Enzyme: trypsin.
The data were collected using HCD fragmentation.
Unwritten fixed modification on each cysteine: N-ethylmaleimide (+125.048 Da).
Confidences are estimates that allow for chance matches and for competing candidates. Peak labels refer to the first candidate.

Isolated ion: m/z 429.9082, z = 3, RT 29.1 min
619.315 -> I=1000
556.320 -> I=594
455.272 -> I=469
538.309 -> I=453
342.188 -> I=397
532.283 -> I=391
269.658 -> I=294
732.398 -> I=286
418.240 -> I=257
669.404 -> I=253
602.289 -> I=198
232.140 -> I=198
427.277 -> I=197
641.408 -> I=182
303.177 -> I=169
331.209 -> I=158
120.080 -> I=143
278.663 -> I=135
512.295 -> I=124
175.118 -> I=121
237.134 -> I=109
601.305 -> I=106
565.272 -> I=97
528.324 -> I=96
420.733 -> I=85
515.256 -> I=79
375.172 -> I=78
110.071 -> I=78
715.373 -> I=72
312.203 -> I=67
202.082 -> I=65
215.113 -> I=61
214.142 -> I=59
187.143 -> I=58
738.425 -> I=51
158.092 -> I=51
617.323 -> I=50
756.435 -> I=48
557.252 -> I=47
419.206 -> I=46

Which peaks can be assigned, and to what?
y1 175.12
y2 232.14
y3 331.21
y4 418.24
y5 532.28
y6 619.32
y7 732.40
b3 342.19
b4 455.27
b5 556.32
b5^2 278.66
b6 669.40
b7 756.44
y1-NH3 158.09
y2-NH3 215.11
y5-NH3 515.26
y6-H2O 601.31
y6-NH3 602.29
y7-NH3 715.37
b5-H2O 538.31
b5-H2O^2 269.66
b7-H2O 738.43
a4 427.28
a5 528.32
a6 641.41
internal SN 202.08

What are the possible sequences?
RANITISNSVGR [0.99]

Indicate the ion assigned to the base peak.
Peak at m/z 619.315, assigned y6: the last 6 residues (SNSVGR), charge 1+.